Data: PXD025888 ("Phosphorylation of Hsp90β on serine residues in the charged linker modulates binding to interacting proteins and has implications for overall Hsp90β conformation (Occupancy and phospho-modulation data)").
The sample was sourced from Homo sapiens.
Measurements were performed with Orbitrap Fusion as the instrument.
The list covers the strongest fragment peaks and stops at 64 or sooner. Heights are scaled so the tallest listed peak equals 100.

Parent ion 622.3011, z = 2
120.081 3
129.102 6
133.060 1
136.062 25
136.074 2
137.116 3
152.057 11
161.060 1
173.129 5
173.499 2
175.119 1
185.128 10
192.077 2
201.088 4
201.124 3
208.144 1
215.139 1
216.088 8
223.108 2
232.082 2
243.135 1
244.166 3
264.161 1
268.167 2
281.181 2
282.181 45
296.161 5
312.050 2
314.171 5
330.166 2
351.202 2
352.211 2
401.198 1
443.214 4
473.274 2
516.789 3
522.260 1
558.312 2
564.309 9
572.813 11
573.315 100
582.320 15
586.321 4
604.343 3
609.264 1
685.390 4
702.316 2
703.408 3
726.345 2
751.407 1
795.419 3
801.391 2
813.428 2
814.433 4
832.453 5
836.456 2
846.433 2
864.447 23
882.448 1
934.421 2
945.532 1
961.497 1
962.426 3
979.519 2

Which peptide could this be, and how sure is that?
#1 [Acetyl]-ASLEVSR[Label:13C(6)15N(4)]S[Phospho]PR[Label:13C(6)15N(4)], very strong, 98%

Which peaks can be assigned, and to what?
ion	m/z
precursor-H3PO4^2	573.315
y2	282.181
b8-H3PO4	864.447
y1	185.128
y7-H3PO4	832.453
internal SL-CO	173.129
b3-H2O	296.161
b3	314.171
b4	443.214
b2	201.088
y6-H3PO4	703.408
y9-H3PO4^2	516.789
y5-H3PO4	604.343
b7	795.419
internal SL	201.124
b8	962.426
y6-H3PO4^2	352.211
y3-H3PO4	351.202
y6	801.391
internal SLE	330.166
a8	934.421
y8-H3PO4^2	473.274
y5	702.316
internal LE	243.135
y8^2	522.260
internal LE-CO	215.139
b9-H3PO4	961.497
y6^2	401.198
y8-H3PO4	945.532